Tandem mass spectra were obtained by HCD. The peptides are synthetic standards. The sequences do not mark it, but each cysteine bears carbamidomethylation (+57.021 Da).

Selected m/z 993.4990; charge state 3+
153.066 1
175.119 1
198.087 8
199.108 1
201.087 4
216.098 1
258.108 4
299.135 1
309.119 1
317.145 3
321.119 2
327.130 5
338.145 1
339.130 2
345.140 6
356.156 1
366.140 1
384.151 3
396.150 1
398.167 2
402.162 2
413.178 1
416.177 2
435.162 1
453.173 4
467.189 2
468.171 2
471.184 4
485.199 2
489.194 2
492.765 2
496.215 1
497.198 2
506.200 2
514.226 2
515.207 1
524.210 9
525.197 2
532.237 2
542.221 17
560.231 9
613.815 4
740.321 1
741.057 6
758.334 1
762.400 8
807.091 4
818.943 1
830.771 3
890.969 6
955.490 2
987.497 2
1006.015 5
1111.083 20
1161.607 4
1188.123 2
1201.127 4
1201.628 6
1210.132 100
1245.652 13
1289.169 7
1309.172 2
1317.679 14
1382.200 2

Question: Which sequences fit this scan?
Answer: GSAEGSAPTPLTEGSLPTVGNAPETQPTRR
Certainty: high
Next best: none

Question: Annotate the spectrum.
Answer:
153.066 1 unassigned
175.119 1 y1
198.087 8 b3-H2O
199.108 1 int PT
201.087 4 int AE
216.098 1 b3
258.108 4 int AEG
299.135 1 unassigned
309.119 1 unassigned
317.145 3 a4
321.119 2 unassigned
327.130 5 b4-H2O
338.145 1 unassigned
339.130 2 unassigned
345.140 6 b4
356.156 1 unassigned
366.140 1 unassigned
384.151 3 b5-H2O
396.150 1 unassigned
398.167 2 unassigned
402.162 2 b5
413.178 1 unassigned
416.177 2 unassigned
435.162 1 unassigned
453.173 4 unassigned
467.189 2 unassigned
468.171 2 unassigned
471.184 4 b6-H2O
485.199 2 unassigned
489.194 2 b6
492.765 2 y8(2+)
496.215 1 unassigned
497.198 2 unassigned
506.200 2 unassigned
514.226 2 unassigned
515.207 1 unassigned
524.210 9 unassigned
525.197 2 unassigned
532.237 2 a7
542.221 17 b7-H2O
560.231 9 b7
613.815 4 y11(2+)
740.321 1 b9-H2O
741.057 6 unassigned
758.334 1 b9
762.400 8 y14(2+)
807.091 4 unassigned
818.943 1 y15(2+)
830.771 3 unassigned
890.969 6 y17(2+)
955.490 2 y18(2+)
987.497 2 precursor-H2O(3+)
1006.015 5 y19(2+)
1111.083 20 y21(2+)
1161.607 4 y22(2+)
1188.123 2 unassigned
1201.127 4 y23-H2O(2+)
1201.628 6 y23-NH3(2+)
1210.132 100 y23(2+)
1245.652 13 y24(2+)
1289.169 7 y25(2+)
1309.172 2 y26-NH3(2+)
1317.679 14 y26(2+)
1382.200 2 y27(2+)

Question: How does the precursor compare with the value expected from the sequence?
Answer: Theoretical m/z 993.4986; mass error +0.4 ppm.

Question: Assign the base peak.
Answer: At m/z 1210.132 the ion is y23(2+), which denotes the last 23 residues (PTPLTEGSLPTVGNAPETQPTRR), charge 2+.

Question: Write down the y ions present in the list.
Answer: y1, y8, y11, y14, y15, y17, y18, y19, y21, y22, y23, y24, y25, y26 and y27.